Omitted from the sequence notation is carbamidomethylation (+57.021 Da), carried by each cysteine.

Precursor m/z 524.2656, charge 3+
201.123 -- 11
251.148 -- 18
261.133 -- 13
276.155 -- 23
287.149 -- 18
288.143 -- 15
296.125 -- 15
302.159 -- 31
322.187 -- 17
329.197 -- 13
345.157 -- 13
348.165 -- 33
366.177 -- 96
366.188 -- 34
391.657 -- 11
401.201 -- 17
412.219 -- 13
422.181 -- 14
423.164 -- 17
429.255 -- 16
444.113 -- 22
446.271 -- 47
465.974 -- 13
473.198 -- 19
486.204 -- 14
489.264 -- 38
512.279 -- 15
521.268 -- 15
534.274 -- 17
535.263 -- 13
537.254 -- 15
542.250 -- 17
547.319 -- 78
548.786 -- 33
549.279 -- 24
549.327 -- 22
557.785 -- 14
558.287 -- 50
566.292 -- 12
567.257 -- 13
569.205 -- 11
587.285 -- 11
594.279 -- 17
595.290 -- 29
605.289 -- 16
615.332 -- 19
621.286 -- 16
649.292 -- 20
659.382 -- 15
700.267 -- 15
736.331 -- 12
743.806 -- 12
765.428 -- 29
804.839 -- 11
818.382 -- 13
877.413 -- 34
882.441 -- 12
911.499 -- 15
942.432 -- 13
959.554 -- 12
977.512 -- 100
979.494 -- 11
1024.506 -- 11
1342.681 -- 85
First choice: DLDLHPDAFTAVTR - confident, 99%
PTMs: none; Elemental formula: C69H107N19O23; Mass error: -2.4 ppm; Bonds covered: 7 of 13; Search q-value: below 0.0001; Source protein: Bifunctional uridylyltransferase/uridylyl-removing enzyme (glnD, B8GWX0); Organism: Caulobacter vibrioides; Neutral mass: 1569.775 Da
Identified fragments: 201.12 a2; 366.18 internal-DLH; 446.27 y4; 489.26 y9++; 547.32 y5; 548.79 y10-H2O++; 549.28 y10-NH3++; 557.79 y10++; 566.29 a5; 594.28 b5; 765.43 y7; 877.41 b8; 977.51 y9; 1342.68 y12

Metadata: The sample was taken from Caulobacter vibrioides NA1000. Recorded for this sample: strain: NA1000; material: whole cells. The enzyme used for digestion was trypsin. Data were collected on timsTOF Pro.